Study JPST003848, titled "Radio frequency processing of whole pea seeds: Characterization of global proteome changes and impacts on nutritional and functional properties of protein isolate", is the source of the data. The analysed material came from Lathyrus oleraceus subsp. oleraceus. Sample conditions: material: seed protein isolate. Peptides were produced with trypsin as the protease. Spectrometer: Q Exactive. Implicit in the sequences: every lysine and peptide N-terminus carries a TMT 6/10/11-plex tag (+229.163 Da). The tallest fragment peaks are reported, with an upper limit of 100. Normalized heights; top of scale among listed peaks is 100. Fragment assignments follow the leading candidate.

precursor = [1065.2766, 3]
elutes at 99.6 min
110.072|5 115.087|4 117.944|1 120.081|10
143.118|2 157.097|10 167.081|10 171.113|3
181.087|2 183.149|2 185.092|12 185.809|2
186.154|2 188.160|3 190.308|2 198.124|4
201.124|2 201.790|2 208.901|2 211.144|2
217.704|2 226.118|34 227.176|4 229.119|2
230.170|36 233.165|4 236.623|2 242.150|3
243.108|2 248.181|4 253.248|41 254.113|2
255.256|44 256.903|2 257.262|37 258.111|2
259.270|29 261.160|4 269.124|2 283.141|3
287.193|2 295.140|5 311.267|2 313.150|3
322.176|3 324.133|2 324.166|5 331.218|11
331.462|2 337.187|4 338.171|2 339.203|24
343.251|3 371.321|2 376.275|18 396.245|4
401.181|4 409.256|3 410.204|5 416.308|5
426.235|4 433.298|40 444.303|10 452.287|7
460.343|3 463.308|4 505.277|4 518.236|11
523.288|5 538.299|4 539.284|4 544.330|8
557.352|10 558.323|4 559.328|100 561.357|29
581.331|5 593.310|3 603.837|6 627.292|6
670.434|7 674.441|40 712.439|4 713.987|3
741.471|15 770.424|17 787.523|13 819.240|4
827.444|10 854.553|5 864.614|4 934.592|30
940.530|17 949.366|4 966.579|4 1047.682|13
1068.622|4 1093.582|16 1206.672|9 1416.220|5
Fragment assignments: y1+ +K = 376.275, y2+ +G = 433.298, y3+ +Q = 561.357, y4+ +I = 674.441, y5+ +I = 787.523, y6+ +F = 934.592, y7+ +I = 1047.682, b1+ +T = 331.218, b2+ +I = 444.303, b3+ +D = 559.328, b5+ +PN = 770.424, b6+ +G = 827.444, b7+ +L = 940.530, y3-NH3+ = 544.330, a2+ = 416.308, int PNG = 269.124, int SPQ-H2O = 295.140, int SPQ = 313.150, int PQL = 339.203, int PSPQ = 410.204, int SPQL = 426.235, int PQLI = 452.287, int PSPQL = 523.288, int PQLIFI = 712.439, imm. H = 110.072, imm. F = 120.081, tag ion = 230.170
Peptide matches:
  TIDPNGLHLPSYSPSPQLIFIIQGK, near certain, 99%
Modifications: only the fixed ones | Theoretical neutral mass: 3192.7953 Da | Precursor mass error: +4.0 ppm | Intensity explained: 50% | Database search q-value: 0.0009 | Measured neutral mass: 3192.808 Da | Order not fixed by the main ion series: P4-N5, H8-L18